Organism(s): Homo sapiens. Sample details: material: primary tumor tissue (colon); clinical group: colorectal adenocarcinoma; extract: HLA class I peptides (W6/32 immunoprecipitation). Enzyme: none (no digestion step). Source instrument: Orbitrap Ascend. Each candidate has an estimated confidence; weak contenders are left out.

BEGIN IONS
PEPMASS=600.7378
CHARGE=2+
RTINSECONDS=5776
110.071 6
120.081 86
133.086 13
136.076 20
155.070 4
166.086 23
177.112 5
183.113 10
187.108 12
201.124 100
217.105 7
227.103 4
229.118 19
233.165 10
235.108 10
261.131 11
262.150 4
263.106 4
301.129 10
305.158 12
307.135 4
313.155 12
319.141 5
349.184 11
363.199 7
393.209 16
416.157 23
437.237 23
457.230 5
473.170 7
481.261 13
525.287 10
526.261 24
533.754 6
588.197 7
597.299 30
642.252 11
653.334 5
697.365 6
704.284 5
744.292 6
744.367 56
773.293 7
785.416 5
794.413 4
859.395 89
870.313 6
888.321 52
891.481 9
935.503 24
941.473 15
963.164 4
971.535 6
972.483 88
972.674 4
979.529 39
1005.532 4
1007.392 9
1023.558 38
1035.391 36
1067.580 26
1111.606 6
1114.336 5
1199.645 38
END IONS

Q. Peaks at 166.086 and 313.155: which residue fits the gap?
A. The two peaks differ by 147.069; this matches phenylalanine (F), residue mass 147.068.

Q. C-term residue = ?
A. F (phenylalanine).

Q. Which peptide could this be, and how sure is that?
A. YHDPEMDFF (almost certain, 99%)

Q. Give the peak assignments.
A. imm. H at 110.071; imm. F at 120.081; imm. Y at 136.076; y1 at 166.086; b2 at 301.129; y2 at 313.155; b3 at 416.157; int DPEM at 473.170; b5 at 642.252; b6 at 773.293; b7-H2O at 870.313; b7 at 888.321; a8 at 1007.392; b8 at 1035.391
Looks chimeric with: DILDFAYTSR, charge 2, m/z 600.80; its peaks: b2 at 229.118; y2 at 262.150; y3 at 363.199; b4 at 457.230; y4 at 526.261; y5 at 597.299; y6 at 744.367; y7 at 859.395; y8 at 972.483